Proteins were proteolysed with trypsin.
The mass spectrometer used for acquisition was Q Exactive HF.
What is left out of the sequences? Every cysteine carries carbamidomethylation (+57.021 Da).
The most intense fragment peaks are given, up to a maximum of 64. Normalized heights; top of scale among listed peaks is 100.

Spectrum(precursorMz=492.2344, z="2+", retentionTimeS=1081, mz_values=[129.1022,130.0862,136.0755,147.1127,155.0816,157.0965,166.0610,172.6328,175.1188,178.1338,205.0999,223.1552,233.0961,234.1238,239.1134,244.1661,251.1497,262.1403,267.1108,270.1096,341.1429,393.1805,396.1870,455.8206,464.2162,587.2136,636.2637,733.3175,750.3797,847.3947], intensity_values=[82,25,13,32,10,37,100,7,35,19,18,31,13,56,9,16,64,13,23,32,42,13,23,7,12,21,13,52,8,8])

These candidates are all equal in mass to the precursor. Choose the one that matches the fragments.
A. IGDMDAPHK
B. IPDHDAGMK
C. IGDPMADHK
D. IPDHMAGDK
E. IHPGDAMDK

E, which is IHPGDAMDK. b and y ions matched to peaks: 1 for A, 1 for B, 1 for C, 2 for D and 7 for E.

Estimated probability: 99%
Ions assigned:
y1-H2O	129.10
b2	251.15
y7	733.32
int(PGDA)	341.14
int(PGD)	270.11
y1	147.11
a2	223.16
y1-NH3	130.09
int(PGDAMD)	587.21
y3	393.18
y6	636.26
y2	262.14
y4	464.22